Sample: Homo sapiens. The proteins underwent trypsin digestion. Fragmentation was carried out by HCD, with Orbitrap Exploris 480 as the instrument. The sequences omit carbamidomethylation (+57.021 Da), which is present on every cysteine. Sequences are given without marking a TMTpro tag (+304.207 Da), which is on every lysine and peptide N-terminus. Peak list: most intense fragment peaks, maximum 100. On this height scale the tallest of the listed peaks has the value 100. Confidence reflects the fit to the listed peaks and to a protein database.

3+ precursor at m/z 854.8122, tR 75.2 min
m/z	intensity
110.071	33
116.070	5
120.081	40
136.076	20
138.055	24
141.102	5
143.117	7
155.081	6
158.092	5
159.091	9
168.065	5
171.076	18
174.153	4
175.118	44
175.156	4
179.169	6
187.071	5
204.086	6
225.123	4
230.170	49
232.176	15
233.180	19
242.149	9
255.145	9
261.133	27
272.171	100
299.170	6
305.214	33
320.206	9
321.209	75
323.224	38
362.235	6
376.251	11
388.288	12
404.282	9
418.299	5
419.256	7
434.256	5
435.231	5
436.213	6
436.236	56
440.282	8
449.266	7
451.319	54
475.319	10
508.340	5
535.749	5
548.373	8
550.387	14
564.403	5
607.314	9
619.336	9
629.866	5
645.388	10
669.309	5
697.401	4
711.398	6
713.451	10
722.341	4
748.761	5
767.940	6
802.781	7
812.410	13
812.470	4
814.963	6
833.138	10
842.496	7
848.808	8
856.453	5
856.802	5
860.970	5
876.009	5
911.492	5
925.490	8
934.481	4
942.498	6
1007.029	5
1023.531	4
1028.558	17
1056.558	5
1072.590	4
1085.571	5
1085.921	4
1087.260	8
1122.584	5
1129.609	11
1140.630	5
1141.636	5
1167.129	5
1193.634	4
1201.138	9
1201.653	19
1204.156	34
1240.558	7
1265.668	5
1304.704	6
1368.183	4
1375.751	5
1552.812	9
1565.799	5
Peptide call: NTYE[+14.0157]KYLGEEYVK
Estimated probability: 85%
Competing matches: none found
Formula: C100[13C]21H187N19[15N]6O34 | Calculated mass: 2561.4199 Da | Share of listed intensity explained: 18% | Bond coverage: 8 of 12 | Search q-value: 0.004 | Protein match: Serotransferrin (TF, P02787) | Organism: Homo sapiens
Ions assigned: 451.319 y1, 305.214 whole tag, 136.076 immonium Y, 1028.558 y6, 550.387 y2, 713.451 y3, 848.808 p-H2O(3+), 925.490 b10(2+), 419.256 b1, 842.496 y4, 711.398 b6(2+), 767.940 b7(2+), 1304.704 y8, 1141.636 y7, 1007.029 b11(2+), 1056.558 b12(2+), 860.970 b9(2+), 629.866 b5(2+), 1072.590 y12(2+)